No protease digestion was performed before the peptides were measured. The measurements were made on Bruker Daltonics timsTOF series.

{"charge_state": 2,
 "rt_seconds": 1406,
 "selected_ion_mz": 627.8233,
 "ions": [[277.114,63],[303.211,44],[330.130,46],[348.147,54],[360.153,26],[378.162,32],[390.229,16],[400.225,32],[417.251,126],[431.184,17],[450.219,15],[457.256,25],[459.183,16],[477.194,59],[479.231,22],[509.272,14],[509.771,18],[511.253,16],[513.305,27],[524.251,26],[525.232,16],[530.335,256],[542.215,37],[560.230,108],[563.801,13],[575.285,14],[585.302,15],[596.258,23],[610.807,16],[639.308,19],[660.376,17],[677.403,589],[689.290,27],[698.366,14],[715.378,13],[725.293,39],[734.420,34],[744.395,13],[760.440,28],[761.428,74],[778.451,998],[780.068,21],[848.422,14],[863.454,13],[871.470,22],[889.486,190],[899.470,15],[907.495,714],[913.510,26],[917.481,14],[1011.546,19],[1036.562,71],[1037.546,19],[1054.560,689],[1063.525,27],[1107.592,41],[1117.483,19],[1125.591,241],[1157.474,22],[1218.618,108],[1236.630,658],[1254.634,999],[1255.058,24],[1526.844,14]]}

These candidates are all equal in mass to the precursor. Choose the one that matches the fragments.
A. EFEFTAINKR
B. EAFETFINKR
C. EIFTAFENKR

The answer is EAFETFINKR, option B. Compare the matched b and y ions: 6 for A, 10 for B and 3 for C.

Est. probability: 0.99
Annotation: 303.211 (y2), 417.251 (y3), 530.335 (y4), 677.403 (y5), 778.451 (y6), 907.495 (y7), 1054.560 (y8), 1125.591 (y9), 348.147 (b3), 477.194 (b4), 400.225 (y3-NH3), 513.305 (y4-NH3), 660.376 (y5-NH3), 760.440 (y6-H2O), 761.428 (y6-NH3), 889.486 (y7-H2O), 1107.592 (y9-H2O), 459.183 (b4-H2O), 560.230 (b5-H2O), 1254.634 (parent), 277.114 (int(FE)), 360.153 (int(FET-H2O)), 378.162 (int(FET)), 525.232 (int(FETF))